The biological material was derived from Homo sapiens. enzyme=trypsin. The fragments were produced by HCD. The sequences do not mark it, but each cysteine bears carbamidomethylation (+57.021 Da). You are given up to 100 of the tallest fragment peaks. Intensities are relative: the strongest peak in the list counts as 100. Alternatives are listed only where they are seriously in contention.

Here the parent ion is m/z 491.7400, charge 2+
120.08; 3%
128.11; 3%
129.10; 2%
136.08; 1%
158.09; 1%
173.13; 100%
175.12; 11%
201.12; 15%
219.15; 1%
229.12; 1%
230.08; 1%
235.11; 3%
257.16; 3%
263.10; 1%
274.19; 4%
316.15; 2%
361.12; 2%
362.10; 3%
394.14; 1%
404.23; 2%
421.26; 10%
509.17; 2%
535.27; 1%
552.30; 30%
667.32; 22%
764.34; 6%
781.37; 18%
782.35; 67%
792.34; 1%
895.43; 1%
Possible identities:
#1 SLN(+0.98)DMFVR	0.90
Molecular formula: C42H67N11O14S; Precursor error: +6.6 ppm; Matched intensity: 89%; Bonds covered: 7 of 7; Protein match: Glypican-6 (GPC6, Q9Y625); Protein positions: 119-126
Peak annotations: 120.08: immonium F, 158.09: y1-NH3, 173.13: a2, 175.12: y1, 201.12: b2, 229.12: int LN(+0.98), 257.16: y2-NH3, 274.19: y2, 316.15: b3, 362.10: int N(+0.98)DM, 394.14: int DMF, 404.23: y3-NH3, 421.26: y3, 509.17: int N(+0.98)DMF, 535.27: y4-NH3, 552.30: y4, 667.32: y5, 764.34: y6-H2O, 782.35: y6, 895.43: y7